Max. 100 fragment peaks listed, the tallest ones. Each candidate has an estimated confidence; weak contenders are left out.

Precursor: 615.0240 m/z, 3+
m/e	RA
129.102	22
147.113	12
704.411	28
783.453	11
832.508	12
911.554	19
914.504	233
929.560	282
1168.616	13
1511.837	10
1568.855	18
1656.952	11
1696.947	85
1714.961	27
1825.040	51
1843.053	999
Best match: SVKRVTQDPKLQMGKK [0.90]
Modified residues: none
Chemical formula: C79H143N25O23S
Calculated monoisotopic mass: 1842.0509 Da
Cleavages seen: 7 of 15
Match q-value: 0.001
Identified fragments: 147.113 [y1]; 704.411 [y6]; 832.508 [y7]; 929.560 [y8]; 1656.952 [y14]; 914.504 [b8]; 1511.837 [b13]; 1568.855 [b14]; 1696.947 [b15]; 129.102 [y1-H2O]; 1843.053 [precursor]

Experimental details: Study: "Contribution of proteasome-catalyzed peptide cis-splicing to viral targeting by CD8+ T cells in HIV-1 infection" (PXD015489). Organism: Homo sapiens. Recorded for this sample: strain: C8166; material: T cell line cells; treatment: uninfected; extract: HLA class I-bound peptides (W6/32 immunoprecipitation). Sample preparation did not include digestion with a protease. Instrument = Orbitrap Fusion Lumos.